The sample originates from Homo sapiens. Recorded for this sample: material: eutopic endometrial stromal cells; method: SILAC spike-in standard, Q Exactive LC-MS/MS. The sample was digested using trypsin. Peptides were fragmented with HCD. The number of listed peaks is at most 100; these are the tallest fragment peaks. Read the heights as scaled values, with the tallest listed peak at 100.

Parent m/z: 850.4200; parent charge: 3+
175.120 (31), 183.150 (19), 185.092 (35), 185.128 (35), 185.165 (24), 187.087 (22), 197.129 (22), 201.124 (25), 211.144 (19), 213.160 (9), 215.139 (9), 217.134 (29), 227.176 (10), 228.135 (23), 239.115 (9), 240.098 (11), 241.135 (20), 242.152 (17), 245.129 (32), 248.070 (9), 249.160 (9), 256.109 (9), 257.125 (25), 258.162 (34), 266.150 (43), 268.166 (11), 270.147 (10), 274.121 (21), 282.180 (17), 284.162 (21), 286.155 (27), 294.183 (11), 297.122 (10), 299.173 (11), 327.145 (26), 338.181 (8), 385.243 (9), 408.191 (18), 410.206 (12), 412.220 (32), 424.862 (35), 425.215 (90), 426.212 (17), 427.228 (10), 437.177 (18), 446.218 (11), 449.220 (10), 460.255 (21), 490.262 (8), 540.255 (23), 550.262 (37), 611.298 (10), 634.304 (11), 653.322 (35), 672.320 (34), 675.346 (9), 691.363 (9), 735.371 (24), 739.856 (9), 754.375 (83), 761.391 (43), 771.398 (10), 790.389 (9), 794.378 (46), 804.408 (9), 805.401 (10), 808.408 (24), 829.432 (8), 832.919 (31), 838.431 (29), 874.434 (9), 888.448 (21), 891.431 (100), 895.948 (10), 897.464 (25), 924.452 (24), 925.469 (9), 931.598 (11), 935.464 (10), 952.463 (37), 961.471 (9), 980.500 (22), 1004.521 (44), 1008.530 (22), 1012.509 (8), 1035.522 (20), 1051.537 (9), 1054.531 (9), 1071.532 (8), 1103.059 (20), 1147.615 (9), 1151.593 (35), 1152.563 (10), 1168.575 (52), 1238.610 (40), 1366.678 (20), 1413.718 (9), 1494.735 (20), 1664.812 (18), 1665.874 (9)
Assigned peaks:
y7 891.431
y3 425.215
y6 754.375
y8 1004.521
internal PSV-H2O 266.150
y10 1238.610
y16-H2O++ 952.463
y9 1151.593
y5 653.322
y1 175.120
y14++ 832.919
b3-H2O 327.145
internal PSV 284.162
y15-NH3++ 888.448
y11 1366.678
y12 1494.735
y19++ 1103.059
y3-NH3 408.191
y14 1664.812
y7++ 446.218
internal QGL 299.173
internal QGLQ 427.228
y10-NH3++ 611.298
y18++ 1054.531
y16++ 961.471
y13++ 804.408
y2 338.181
Top hit: ASWPSVQ(deam)QGLQQSFLHTLDSYR - 0.50; or ASWPSVQQ(deam)GLQQSFLHTLDSYR - 0.50
Source protein: DNA damage-binding protein 2 (DDB2, Q92466)
Location: 81-102
Taxon: Homo sapiens